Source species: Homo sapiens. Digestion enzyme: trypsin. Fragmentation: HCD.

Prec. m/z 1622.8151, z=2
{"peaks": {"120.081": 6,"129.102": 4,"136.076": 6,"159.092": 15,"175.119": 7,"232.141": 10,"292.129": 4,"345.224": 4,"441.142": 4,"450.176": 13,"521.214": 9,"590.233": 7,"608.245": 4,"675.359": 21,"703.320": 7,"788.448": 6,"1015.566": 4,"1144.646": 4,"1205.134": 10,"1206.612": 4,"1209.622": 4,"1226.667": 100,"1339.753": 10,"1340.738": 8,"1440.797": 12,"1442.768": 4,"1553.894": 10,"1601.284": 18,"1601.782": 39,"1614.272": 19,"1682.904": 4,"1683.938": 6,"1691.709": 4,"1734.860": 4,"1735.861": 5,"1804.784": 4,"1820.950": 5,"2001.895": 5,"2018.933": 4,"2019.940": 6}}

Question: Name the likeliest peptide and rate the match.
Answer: [Carbamyl]-GYWASLDASTQTTHELTIPNNLIGC[Carbamidomethyl]IIGR, 99%

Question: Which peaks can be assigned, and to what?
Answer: 136.076 (immonium Y), 159.092 (immonium W), 175.119 (y1), 232.141 (y2), 345.224 (y3), 450.176 (b3), 521.214 (b4), 590.233 (b5-H2O), 608.245 (b5), 675.359 (y6), 703.320 (b6-H2O), 788.448 (y7), 1015.566 (y9), 1205.134 (y22 2+), 1209.622 (y11-NH3), 1226.667 (y11), 1339.753 (y12), 1440.797 (y13), 1553.894 (y14), 1614.272 (precursor-NH3 2+), 1682.904 (y15), 1691.709 (b15), 1804.784 (b16), 2001.895 (b18-NH3), 2018.933 (b18), 2019.940 (b18 M+1)

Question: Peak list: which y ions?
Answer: y1, y2, y3, y6, y7, y9, y11, y12, y13, y14, y15 and y22.

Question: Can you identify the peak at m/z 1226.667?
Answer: Peak at m/z 1226.667, assigned y11: the last 11 residues (PNNLIGCIIGR), charge 1+.